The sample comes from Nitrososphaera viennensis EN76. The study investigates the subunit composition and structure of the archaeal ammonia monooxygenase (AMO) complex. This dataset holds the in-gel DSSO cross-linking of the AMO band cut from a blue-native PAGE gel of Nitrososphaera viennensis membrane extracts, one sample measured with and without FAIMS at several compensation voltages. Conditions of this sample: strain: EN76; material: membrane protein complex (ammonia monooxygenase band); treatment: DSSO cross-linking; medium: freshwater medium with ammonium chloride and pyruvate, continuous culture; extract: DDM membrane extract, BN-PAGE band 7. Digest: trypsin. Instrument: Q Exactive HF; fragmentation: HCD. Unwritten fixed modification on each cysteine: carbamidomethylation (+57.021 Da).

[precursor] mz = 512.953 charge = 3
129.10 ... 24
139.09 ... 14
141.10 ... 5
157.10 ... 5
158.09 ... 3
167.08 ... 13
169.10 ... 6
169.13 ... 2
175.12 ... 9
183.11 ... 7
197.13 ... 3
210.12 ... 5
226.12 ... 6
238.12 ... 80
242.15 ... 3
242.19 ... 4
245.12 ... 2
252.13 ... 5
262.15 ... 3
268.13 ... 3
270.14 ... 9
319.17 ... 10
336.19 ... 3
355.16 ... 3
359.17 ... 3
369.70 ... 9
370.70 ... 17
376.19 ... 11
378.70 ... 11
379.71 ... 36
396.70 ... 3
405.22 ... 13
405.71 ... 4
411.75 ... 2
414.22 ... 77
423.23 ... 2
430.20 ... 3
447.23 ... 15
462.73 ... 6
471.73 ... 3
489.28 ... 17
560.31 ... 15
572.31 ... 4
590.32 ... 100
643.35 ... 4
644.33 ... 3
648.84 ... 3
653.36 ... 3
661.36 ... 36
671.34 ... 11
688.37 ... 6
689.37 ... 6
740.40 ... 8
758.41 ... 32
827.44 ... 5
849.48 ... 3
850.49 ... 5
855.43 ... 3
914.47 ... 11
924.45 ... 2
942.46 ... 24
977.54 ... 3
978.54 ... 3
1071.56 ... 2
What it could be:
1. IKPQEGPVQIQGSR, 0.90
Modifications: none
Monoisotopic mass: 1535.8420 Da
Bonds covered: 8 of 13
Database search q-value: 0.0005
From protein: Peptidase (NVIE_000010, A0A060HLW8)
Residues: 118-131
Precursor neutral mass: 1535.837 Da
Order taken from the database: I1-K2, P3-G6, P7-V8
Peak labels:
129.10 ... 24 [unknown]
139.09 ... 14 [unknown]
141.10 ... 5 [unknown]
157.10 ... 5 [unknown]
158.09 ... 3 [y1-NH3]
167.08 ... 13 [unknown]
169.10 ... 6 [unknown]
169.13 ... 2 [unknown]
175.12 ... 9 [y1]
183.11 ... 7 [unknown]
197.13 ... 3 [unknown]
210.12 ... 5 [unknown]
226.12 ... 6 [unknown]
238.12 ... 80 [unknown]
242.15 ... 3 [unknown]
242.19 ... 4 [b2]
245.12 ... 2 [y2-NH3]
252.13 ... 5 [unknown]
262.15 ... 3 [y2]
268.13 ... 3 [unknown]
270.14 ... 9 [unknown]
319.17 ... 10 [y3]
336.19 ... 3 [unknown]
355.16 ... 3 [unknown]
359.17 ... 3 [unknown]
369.70 ... 9 [unknown]
370.70 ... 17 [unknown]
376.19 ... 11 [unknown]
378.70 ... 11 [unknown]
379.71 ... 36 [unknown]
396.70 ... 3 [unknown]
405.22 ... 13 [unknown]
405.71 ... 4 [unknown]
411.75 ... 2 [unknown]
414.22 ... 77 [unknown]
423.23 ... 2 [unknown]
430.20 ... 3 [y4-NH3]
447.23 ... 15 [y4]
462.73 ... 6 [unknown]
471.73 ... 3 [unknown]
489.28 ... 17 [b9^2]
560.31 ... 15 [y5]
572.31 ... 4 [unknown]
590.32 ... 100 [unknown]
643.35 ... 4 [unknown]
644.33 ... 3 [unknown]
648.84 ... 3 [unknown]
653.36 ... 3 [b6]
661.36 ... 36 [unknown]
671.34 ... 11 [y6-NH3]
688.37 ... 6 [y6]
689.37 ... 6 [unknown]
740.40 ... 8 [unknown]
758.41 ... 32 [unknown]
827.44 ... 5 [unknown]
849.48 ... 3 [b8]
850.49 ... 5 [unknown]
855.43 ... 3 [unknown]
914.47 ... 11 [unknown]
924.45 ... 2 [unknown]
942.46 ... 24 [unknown]
977.54 ... 3 [b9]
978.54 ... 3 [b9+i]
1071.56 ... 2 [unknown]